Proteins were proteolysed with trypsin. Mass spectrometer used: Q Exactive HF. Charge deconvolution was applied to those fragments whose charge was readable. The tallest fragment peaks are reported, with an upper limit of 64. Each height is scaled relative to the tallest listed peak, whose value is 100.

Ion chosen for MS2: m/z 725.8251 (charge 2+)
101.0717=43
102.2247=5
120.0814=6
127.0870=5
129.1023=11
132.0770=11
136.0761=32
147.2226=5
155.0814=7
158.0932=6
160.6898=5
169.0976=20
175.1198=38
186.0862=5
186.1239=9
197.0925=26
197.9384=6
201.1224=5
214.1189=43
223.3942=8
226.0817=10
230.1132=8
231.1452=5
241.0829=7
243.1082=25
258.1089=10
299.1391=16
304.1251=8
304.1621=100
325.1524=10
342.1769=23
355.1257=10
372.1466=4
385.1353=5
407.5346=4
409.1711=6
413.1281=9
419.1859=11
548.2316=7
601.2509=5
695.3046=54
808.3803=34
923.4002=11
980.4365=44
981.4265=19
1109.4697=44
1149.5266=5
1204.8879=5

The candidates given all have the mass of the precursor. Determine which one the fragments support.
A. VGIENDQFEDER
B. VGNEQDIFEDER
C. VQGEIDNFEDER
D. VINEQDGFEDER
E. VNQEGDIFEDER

VNQEGDIFEDER, choice E. How many b and y ions match? 5 for A, 7 for B, 5 for C, 5 for D and 11 for E.

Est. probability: 0.99
Matched peaks: 101.0717 immonium Q, 120.0814 immonium F, 158.0932 y1-NH3, 175.1198 y1, 186.1239 a2, 197.0925 b2-NH3, 214.1189 b2, 230.1132 internal-QE-CO, 243.1082 internal-NQ, 258.1089 internal-QE, 304.1621 y2, 325.1524 b3-NH3, 342.1769 b3, 419.1859 y3, 548.2316 y4, 695.3046 y5, 808.3803 y6, 923.4002 y7, 980.4365 y8, 1109.4697 y9